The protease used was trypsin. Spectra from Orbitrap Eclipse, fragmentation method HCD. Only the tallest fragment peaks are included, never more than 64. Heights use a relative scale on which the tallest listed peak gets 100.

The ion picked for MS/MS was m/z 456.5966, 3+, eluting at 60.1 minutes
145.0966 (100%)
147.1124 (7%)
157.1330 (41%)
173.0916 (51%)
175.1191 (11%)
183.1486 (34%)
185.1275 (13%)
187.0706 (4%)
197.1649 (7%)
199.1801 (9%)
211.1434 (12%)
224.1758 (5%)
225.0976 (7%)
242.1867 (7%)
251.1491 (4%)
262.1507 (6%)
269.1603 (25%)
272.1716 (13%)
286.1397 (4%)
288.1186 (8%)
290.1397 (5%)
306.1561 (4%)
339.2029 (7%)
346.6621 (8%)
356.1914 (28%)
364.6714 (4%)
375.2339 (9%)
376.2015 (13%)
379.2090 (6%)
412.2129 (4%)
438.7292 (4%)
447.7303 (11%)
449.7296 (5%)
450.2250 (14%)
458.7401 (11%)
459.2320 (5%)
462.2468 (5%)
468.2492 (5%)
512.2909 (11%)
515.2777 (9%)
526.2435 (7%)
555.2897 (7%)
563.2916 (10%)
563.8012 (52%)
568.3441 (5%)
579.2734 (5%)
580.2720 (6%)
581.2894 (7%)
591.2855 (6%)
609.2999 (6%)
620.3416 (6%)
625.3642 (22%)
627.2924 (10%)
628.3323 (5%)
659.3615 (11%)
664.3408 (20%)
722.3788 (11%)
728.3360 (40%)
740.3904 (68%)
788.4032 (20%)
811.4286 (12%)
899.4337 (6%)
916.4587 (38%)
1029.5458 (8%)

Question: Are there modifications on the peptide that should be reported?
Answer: The answer is no.

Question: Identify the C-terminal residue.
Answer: Arginine (R)

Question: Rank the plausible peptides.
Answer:
- KLPIQEFHLSR - 99%

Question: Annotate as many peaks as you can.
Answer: 175.1191 = y1, 224.1758 = b2-H2O, 242.1867 = b2, 262.1507 = y2, 339.2029 = PIQ internal, 375.2339 = y3, 376.2015 = y9^3, 449.7296 = y7-H2O^2, 450.2250 = y7-NH3^2, 458.7401 = y7^2, 512.2909 = y4, 515.2777 = y8^2, 555.2897 = y9-NH3^2, 563.8012 = y9^2, 620.3416 = y10^2, 659.3615 = y5, 788.4032 = y6, 899.4337 = y7-NH3, 916.4587 = y7, 1029.5458 = y8